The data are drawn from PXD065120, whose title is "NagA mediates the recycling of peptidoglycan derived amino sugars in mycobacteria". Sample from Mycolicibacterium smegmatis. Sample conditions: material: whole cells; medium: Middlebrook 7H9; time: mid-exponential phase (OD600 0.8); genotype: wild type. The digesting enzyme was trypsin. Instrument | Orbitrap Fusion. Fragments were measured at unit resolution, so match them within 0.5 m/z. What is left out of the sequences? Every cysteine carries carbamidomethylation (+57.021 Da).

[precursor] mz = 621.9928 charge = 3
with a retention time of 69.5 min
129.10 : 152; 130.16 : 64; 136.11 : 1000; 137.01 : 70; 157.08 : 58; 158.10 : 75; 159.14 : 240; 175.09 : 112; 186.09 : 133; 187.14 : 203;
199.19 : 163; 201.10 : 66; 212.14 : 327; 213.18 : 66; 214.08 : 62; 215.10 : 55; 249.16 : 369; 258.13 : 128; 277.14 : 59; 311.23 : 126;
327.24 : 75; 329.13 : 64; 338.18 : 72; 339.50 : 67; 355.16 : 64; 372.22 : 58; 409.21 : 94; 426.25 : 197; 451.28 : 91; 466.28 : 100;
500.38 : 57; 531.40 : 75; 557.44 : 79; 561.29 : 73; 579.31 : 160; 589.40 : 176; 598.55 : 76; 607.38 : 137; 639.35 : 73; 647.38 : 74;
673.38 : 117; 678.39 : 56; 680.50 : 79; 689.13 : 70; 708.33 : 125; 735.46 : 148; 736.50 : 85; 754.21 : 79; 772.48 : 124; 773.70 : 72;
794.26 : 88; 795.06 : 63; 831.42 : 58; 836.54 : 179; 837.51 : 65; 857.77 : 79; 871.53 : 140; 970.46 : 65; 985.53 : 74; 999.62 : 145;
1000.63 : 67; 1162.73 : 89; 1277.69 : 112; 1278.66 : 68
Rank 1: unidentified
Observed mass: 1862.957 Da